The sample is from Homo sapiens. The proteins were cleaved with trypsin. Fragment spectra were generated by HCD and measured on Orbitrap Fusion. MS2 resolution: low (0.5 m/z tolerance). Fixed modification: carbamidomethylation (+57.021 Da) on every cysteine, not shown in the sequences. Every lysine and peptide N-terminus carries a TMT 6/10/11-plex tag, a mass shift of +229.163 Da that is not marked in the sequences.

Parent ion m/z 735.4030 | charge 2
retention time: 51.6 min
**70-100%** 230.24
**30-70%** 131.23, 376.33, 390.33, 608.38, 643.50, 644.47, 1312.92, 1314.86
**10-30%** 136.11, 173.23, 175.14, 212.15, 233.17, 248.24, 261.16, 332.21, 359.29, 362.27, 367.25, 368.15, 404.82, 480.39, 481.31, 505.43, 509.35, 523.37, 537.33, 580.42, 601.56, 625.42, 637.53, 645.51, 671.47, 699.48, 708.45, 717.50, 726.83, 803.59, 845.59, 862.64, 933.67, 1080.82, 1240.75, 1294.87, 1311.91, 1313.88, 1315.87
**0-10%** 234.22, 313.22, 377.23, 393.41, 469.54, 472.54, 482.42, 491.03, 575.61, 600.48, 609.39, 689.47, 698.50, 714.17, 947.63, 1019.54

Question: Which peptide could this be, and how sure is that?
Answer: {"CFAQPNFK": "very high, 99%"}

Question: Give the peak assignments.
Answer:
- 359.29: y1-NH3
- 362.27: a1
- 376.33: y1
- 377.23: y1 iso1
- 390.33: b1
- 505.43: y2-H2O
- 509.35: a2
- 523.37: y2
- 537.33: b2
- 580.42: a3
- 608.38: b3
- 609.39: b3 iso1
- 637.53: y3
- 708.45: a4
- 717.50: y4-NH3
- 845.59: y5-NH3
- 862.64: y5
- 933.67: y6
- 947.63: b6
- 1080.82: y7

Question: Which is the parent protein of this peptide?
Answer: Transformation/transcription domain-associated protein (TRRAP, Q9Y4A5), residues 3758 to 3765.

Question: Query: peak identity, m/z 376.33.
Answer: The ion y1 gives the peak at m/z 376.33; it corresponds to the last residue (K), charge 1+.